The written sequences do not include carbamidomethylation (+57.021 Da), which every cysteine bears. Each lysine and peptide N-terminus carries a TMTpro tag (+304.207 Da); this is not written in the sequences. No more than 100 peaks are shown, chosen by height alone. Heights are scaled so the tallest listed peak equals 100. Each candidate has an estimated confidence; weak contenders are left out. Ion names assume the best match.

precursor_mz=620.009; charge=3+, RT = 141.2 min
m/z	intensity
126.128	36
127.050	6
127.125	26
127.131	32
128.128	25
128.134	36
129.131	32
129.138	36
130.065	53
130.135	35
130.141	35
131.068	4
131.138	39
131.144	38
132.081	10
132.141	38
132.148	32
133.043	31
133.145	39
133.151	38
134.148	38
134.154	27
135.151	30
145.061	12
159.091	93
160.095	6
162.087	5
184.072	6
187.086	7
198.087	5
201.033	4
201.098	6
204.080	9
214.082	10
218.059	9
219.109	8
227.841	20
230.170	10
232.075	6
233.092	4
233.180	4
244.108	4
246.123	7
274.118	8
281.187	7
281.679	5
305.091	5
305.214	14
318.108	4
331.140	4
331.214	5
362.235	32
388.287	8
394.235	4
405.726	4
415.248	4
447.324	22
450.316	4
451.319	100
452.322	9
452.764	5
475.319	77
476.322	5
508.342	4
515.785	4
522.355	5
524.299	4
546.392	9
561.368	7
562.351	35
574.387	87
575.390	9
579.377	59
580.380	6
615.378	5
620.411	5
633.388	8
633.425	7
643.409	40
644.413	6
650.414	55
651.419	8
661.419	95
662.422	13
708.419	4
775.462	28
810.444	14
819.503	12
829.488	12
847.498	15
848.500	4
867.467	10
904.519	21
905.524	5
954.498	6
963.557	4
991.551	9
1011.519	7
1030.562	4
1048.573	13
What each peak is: 451.319 y1, 579.377 y2, 650.414 y3, 810.444 y4, 405.726 y4^2+, 867.467 y5, 954.498 y6, 1011.519 y7, 362.235 b1, 475.319 b2, 574.387 b3, 661.419 b4, 847.498 b5, 904.519 b6, 991.551 b7, 1048.573 b8, 561.368 y2-H2O, 562.351 y2-NH3, 281.679 y2-NH3^2+, 633.388 y3-NH3, 643.409 b4-H2O, 829.488 b5-H2O, 1030.562 b8-H2O, 447.324 a2, 546.392 a3, 633.425 a4, 819.503 a5, 963.557 a7, 127.050 int GS-H2O, 145.061 int GS, 204.080 int CA-CO, 218.059 int GC, 232.075 int CA, 244.108 int WG, 246.123 int SW-CO, 274.118 int SW, 305.091 int SGC, 331.140 int SWG, 133.043 imm(C(cam)), 159.091 imm(W), 305.214 cleaved tag, 126.128 reporter, 127.125 reporter, 127.131 reporter, 128.128 reporter, 128.134 reporter, 129.131 reporter, 129.138 reporter, 130.135 reporter, 130.141 reporter, 131.138 reporter, 131.144 reporter, 132.141 reporter, 132.148 reporter, 133.145 reporter, 133.151 reporter, 134.148 reporter, 134.154 reporter, 135.151 reporter, 160.095 imm(W) iso1, 452.322 y1 iso1, 476.322 b2 iso1, 575.390 b3 iso1, 580.380 y2 iso1, 644.413 b4-H2O iso1, 651.419 y3 iso1, 662.422 b4 iso1, 848.500 b5 iso1, 905.524 b6 iso1
Call: GIVSWGSGCAQK (confident, 99%)
Chemical formula: C69[13C]14H134N18[15N]4O23S | Intensity explained: 87% | Bond coverage: 11 of 11 | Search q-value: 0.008 | From protein: Serine protease 1 (PRSS1, P00760) | Location: 212-223 | Order taken from the database: none

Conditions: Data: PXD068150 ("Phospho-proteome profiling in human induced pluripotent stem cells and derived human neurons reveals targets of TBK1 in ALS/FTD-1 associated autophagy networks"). Origin (species): Homo sapiens. Recorded for this sample: method: TMTpro 18-plex, Orbitrap HCD MS2. The peptides result from digestion with trypsin. For these spectra the fragmentation method was HCD.